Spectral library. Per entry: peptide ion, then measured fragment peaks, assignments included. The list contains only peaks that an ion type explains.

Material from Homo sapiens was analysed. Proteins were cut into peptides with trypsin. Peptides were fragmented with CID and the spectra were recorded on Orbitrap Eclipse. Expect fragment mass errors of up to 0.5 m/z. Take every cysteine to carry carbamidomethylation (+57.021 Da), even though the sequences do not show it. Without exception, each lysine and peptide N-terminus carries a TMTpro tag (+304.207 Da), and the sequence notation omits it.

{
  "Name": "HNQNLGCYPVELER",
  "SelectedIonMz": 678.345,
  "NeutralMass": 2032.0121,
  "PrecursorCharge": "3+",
  "moz": [342.8, 399.8, 442.3, 456.3, 484.9, 538.4, 556.3, 564.9, 645.4, 646.5, 742.4, 743.4, 809.4, 905.4, 906.4, 1065.5, 1066.5, 1122.5, 1123.5],
  "rel": [9, 32, 18, 39, 16, 8, 15, 30, 6, 100, 40, 17, 23, 17, 9, 7, 5, 31, 18],
  "ann": ["b3²⁺", "b4²⁺", "b1", "b5²⁺", "b6²⁺", "b2-H2O", "b2", "b7²⁺", "y5", "b8²⁺", "y6", "y6 M+1", "b11²⁺", "y7", "y7 M+1", "y8", "y8 M+1", "y9", "y9 M+1"]
}
Match probability: 0.99

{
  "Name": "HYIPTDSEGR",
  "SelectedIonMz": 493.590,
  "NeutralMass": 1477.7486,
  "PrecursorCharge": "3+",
  "moz": [303.1, 359.7, 381.3, 442.3, 443.4, 448.3, 560.3, 563.2, 605.3, 606.3, 718.4, 719.4, 761.3, 762.3],
  "rel": [26, 74, 100, 9, 3, 5, 9, 4, 22, 5, 47, 12, 90, 24],
  "ann": ["b2²⁺", "b3²⁺", "y7²⁺", "b1", "b1 M+1", "y4", "b7²⁺", "y5", "b2", "b2 M+1", "b3", "b3 M+1", "y7", "y7 M+1"]
}
Match probability: 0.99